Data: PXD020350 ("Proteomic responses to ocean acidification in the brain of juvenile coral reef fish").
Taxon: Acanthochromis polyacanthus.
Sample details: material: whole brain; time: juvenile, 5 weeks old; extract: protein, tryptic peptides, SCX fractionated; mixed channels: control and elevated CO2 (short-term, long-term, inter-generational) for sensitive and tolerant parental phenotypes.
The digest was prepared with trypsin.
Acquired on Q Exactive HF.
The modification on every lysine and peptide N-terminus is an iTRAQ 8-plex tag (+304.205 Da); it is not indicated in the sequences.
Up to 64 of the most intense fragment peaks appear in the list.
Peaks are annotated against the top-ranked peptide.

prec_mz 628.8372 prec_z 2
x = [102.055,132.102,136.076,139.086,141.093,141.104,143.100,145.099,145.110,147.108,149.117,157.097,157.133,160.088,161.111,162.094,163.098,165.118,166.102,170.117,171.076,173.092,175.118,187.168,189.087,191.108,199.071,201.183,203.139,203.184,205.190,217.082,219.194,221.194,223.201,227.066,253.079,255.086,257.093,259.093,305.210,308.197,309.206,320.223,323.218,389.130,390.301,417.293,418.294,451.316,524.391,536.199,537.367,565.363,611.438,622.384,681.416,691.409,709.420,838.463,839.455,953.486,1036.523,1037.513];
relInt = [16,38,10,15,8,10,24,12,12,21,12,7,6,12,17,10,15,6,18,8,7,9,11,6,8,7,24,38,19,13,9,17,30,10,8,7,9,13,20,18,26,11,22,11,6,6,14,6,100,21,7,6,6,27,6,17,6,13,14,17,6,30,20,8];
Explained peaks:
132.102 y1 +L
203.139 y2 +A
418.294 b1 +I
565.363 b2 +F
622.384 b3 +G
709.420 b4 +S
838.463 b5 +E
953.486 b6 +D
691.409 b4-H2O
1036.523 b7-H2O
390.301 a1
537.367 a2
389.130 int. GSED
102.055 Imm-E
305.210 whole tag
Potential peptides:
#1 IFGSEDTAL | firm, 99%
Mods: only the fixed ones | Molecular formula: C49[13C]7H89N12[15N]O19 | Calculated monoisotopic mass: 1255.6603 Da | Matched intensity: 38% | Cleavages seen: 8 of 8 | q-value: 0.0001 | Organism: Acanthochromis polyacanthus | Observed mass: 1255.660 Da | Order not fixed by the main ion series: none